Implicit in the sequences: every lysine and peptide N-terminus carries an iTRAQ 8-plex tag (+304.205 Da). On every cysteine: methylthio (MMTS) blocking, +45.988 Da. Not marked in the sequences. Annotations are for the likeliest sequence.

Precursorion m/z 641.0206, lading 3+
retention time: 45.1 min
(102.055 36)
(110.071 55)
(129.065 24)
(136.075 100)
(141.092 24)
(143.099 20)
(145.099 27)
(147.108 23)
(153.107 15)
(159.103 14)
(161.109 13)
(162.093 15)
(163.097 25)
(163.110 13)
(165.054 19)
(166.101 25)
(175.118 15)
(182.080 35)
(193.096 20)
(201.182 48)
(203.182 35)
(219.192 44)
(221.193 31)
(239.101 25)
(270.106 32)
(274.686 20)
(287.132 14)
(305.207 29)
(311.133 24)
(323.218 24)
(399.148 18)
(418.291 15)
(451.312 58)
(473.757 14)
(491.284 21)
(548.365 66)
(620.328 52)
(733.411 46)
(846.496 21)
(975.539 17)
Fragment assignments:
y_1 +K: 451.312
y_2 +P: 548.365
y_2^2+: 274.686
y_6^2+: 473.757
b_1 +W: 491.284
b_2 +E: 620.328
b_3 +L: 733.411
b_4 +I: 846.496
b_5 +E: 975.539
int. PGD: 270.106
int. EPGD: 399.148
immonium E: 102.055
intact tag: 305.207
Leading candidate: WELIEPGDEPK - 99%
Formula: C74[13C]14H137N19[15N]2O26
Calculated monoisotopic mass: 1920.0454 Da
Error: -2.8 ppm
Cleavages seen: 7 of 10
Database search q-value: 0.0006
Neutral mass: 1920.040 Da
Order not fixed by the main ion series: P6-E9

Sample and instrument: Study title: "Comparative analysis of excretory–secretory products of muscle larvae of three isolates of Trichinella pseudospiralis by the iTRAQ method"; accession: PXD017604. Material from Trichinella pseudospiralis was analysed. Recorded for this sample: material: excretory-secretory products of muscle larvae; time: muscle larva stage; isolates mixed: USA, Australia, Russia (2 channels each). For digestion, trypsin was used. Which instrument? Q Exactive.